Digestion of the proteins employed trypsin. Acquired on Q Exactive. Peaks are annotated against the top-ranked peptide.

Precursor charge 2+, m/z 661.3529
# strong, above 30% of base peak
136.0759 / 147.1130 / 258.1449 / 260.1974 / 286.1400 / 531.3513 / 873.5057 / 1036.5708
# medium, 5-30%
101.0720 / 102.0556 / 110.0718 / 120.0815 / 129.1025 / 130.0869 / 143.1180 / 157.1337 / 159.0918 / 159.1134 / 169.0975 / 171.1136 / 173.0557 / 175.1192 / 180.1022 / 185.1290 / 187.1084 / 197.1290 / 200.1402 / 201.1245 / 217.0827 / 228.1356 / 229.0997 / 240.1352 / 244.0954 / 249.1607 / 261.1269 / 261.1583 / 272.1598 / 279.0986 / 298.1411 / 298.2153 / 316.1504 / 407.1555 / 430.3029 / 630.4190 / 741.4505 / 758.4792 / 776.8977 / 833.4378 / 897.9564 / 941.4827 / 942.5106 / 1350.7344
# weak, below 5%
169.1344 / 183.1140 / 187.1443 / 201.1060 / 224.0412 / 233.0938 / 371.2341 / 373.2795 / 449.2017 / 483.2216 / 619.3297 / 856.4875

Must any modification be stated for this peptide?
Yes, namely deamidation on N1.

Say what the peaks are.
147.1130 y1 +K, 260.1974 y2 +L, 373.2795 y3 +I, 430.3029 y4 +G, 531.3513 y5 +T, 630.4190 y6 +V, 758.4792 y7 +Q, 873.5057 y8 +D, 1036.5708 y9 +Y, 173.0557 b2 +N[Deamidated]G, 286.1400 b3 +L, 449.2017 b4 +Y, 129.1025 y1-H2O, 130.0869 y1-NH3, 741.4505 y7-NH3, 258.1449 a3, 143.1180 internal GL-CO, 171.1136 internal GL, 183.1140 internal VT-H2O, 200.1402 internal QV-CO, 201.1245 internal VT, 228.1356 internal QV, 244.0954 internal DQ, 272.1598 internal TGI, 279.0986 internal YD, 407.1555 internal YDQ, 101.0720 immonium Q, 136.0759 immonium Y

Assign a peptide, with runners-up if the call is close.
N[Deamidated]GLYDQVTGILK 0.98

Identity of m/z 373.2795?
The ion at m/z 373.2795 is y3, corresponding to the last 3 residues (ILK), charge 1+.